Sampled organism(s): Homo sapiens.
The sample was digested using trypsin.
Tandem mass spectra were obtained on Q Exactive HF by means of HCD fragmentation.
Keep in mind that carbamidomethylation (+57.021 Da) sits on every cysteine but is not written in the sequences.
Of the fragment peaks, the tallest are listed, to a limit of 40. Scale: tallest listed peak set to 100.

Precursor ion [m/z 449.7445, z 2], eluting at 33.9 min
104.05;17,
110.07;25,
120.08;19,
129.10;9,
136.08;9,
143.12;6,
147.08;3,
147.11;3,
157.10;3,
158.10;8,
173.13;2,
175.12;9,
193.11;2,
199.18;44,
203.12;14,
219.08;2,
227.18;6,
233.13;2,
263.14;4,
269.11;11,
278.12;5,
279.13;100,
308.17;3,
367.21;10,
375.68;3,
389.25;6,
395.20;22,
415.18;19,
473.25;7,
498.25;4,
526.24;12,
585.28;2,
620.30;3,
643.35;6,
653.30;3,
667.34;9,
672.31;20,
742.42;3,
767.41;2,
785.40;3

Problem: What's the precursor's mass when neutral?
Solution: That works out to 897.474 Da: (m/z − 1.00728) × 2.

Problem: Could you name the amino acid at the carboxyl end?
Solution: Residue: glutamine (Q).

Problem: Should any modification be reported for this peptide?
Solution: No.

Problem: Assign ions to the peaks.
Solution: y1 +Q = 147.08, y2 +M = 278.12, y3 +H = 415.18, y5 +GI = 585.28, y6 +S = 672.31, y7 +I = 785.40, b2 +II = 227.18, a2 = 199.18, int. GIH = 308.17, int. SGIH = 395.20, imm. M = 104.05, imm. H = 110.07

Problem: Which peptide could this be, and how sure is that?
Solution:
1. IISGIHMQ, probability 99%

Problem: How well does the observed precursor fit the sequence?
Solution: We calculate m/z 449.7444, so the error is +0.2 ppm.

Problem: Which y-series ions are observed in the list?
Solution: y1, y2, y3, y5, y6 and y7.